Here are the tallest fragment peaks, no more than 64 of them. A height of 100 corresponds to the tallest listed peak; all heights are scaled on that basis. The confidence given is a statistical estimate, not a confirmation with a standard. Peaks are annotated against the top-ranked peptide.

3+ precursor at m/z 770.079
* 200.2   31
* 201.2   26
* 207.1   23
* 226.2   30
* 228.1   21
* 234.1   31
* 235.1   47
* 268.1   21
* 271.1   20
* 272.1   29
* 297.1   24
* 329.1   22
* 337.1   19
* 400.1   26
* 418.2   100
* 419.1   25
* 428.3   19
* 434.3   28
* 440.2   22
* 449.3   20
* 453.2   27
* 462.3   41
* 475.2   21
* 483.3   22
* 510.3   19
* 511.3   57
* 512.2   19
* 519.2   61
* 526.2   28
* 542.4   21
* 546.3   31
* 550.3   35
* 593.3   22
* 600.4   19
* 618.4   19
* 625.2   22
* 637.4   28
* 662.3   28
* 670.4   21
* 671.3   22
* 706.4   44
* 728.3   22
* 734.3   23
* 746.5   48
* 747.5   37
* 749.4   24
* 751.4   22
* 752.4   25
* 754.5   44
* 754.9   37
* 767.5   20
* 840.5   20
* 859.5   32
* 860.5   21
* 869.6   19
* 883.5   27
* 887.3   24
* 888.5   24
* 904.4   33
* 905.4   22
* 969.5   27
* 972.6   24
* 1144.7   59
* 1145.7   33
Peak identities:
b2: 200.2
y2: 234.1
y4: 418.2
y4 13C: 419.1
a4: 434.3
b4: 462.3
y5: 519.2
b9++: 526.2
y6-H2O: 600.4
y6: 618.4
b6: 662.3
y7: 746.5
y8: 859.5
y8 13C: 860.5
b8: 904.4
b8 13C: 905.4
y9: 972.6
y11: 1144.7
y11 13C: 1145.7
Call: KAYVEANQM[Oxidation]LGDLIKVTPSSK
Confidence: 0.99
Modifications: oxidation on M9 | Calculated mass: 2307.2144 Da | Intensity explained: 37% | Bonds covered: 13 of 20 | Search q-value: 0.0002 | Protein match: Pyruvate carboxylase, mitochondrial (PC, P11498) | Location: 892-912 | Organism: Homo sapiens | Residues the ladder does not order: K1-A2, Y3-V4, E5-A6, N7-Q8, G11-D12, P18-S19, S20-K21

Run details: Organism: Homo sapiens. The enzyme used for digestion was trypsin. The fragmentation method was HCD, and the measurements were made on LTQ Orbitrap. Fragment m/z values are accurate only to about 0.5.